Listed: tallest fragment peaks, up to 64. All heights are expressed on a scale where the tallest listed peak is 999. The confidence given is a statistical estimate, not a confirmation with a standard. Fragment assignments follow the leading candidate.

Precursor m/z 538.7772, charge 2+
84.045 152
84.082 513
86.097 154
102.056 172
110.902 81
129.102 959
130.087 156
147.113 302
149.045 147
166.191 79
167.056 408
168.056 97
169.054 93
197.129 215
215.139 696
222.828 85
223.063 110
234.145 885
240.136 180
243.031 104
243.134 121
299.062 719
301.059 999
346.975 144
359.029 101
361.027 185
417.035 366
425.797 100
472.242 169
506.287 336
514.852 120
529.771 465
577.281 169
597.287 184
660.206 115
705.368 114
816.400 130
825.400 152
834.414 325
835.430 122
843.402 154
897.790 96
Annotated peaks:
ion	m/z
immonium E-H2O	84.045
immonium K-NH3	84.082
immonium L/I	86.097
a1	102.056
y1-H2O	129.102
y1-NH3	130.087
y1	147.113
a2	215.139
y2	234.145
b2	243.134
int. KDLD	472.242
prec-H2O^2	529.771
y5	577.281
b5-H2O	597.287
y6	705.368
y7-H2O	816.400
b7-H2O	825.400
y7	834.414
b7	843.402
Candidates, best first:
#1 EIEKDLDSK - confident, 99%
Modified residues: none
Elemental formula: C45H77N11O19
Mass error: +0.1 ppm
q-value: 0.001

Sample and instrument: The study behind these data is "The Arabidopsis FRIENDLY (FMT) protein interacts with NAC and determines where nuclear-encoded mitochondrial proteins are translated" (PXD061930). Sample origin: Arabidopsis thaliana. Sample conditions: material: seedlings; time: 8 days growth, 6 h biotin labelling; medium: liquid medium; extract: streptavidin-purified biotinylated proteins, on-bead trypsin digest. Proteins were cut into peptides with trypsin. Mass spectrometer: Q Exactive Plus.